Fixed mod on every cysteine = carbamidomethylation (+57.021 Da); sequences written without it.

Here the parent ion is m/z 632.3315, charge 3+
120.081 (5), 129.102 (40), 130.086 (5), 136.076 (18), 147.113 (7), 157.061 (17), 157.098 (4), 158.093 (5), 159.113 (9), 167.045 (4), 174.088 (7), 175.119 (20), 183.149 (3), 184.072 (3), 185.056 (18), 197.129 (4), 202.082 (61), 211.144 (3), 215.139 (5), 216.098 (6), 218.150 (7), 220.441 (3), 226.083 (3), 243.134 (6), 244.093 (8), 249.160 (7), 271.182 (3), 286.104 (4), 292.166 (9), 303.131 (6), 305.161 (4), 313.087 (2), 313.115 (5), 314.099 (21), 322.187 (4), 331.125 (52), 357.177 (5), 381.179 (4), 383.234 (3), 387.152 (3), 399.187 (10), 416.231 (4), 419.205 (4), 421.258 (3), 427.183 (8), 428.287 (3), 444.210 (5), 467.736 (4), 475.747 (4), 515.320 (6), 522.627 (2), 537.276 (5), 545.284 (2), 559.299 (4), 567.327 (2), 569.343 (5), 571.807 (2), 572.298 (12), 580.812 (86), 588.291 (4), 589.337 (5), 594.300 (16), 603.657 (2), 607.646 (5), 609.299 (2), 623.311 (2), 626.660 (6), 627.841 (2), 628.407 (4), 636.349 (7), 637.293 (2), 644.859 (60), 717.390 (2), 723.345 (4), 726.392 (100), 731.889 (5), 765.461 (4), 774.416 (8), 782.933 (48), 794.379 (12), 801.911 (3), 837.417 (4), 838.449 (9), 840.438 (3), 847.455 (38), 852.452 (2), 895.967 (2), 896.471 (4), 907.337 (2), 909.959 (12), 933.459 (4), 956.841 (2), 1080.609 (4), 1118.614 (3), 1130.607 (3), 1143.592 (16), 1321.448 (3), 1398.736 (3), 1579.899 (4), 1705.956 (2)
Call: SNELYKPLRAEGTNFR, probability 0.99
Modifications: none
Calculated mass: 1893.9697 Da
Matched intensity: 74%
Protein match: Programmed cell death 6-interacting protein (PDCD6IP, Q8WUM4)
Precursor neutral mass: 1893.973 Da
Order not shown by the fragments: S1-N2, P7-L8, T13-N14
Matched peaks: 175.119 (y1), 322.187 (y2), 537.276 (y4), 594.300 (y5), 723.345 (y6), 794.379 (y7), 475.747 (y8²⁺), 580.812 (y10²⁺), 644.859 (y11²⁺), 726.392 (y12²⁺), 782.933 (y13²⁺), 847.455 (y14²⁺), 202.082 (b2), 331.125 (b3), 444.210 (b4), 158.093 (y1-NH3), 305.161 (y2-NH3), 419.205 (y3-NH3), 933.459 (y8-NH3), 1143.592 (y10-NH3), 571.807 (y10-H2O²⁺), 572.298 (y10-NH3²⁺), 636.349 (y11-NH3²⁺), 717.390 (y12-H2O²⁺), 774.416 (y13-NH3²⁺), 838.449 (y14-H2O²⁺), 895.967 (y15-NH3²⁺), 184.072 (b2-H2O), 185.056 (b2-NH3), 313.115 (b3-H2O), 314.099 (b3-NH3), 427.183 (b4-NH3), 174.088 (a2), 303.131 (a3), 626.660 (parent-NH3³⁺), 183.149 (int PL-CO), 211.144 (int PL), 215.139 (int EL-CO), 216.098 (int TN), 226.083 (int NE-H2O), 243.134 (int EL), 244.093 (int NE), 292.166 (int YK), 357.177 (int NEL), 567.327 (int PLRAE), 120.081 (imm F), 136.076 (imm Y), 896.471 (y15-NH3²⁺ isotope)

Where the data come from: The biological source of the sample is Homo sapiens. Sample conditions: clinical group: histologically normal; time: fetal; material: ovary; extract: basic reversed-phase peptide fractionation; method: basic reversed-phase fractionation, LTQ Orbitrap Elite; fraction: 08. Method used for fragmentation: HCD.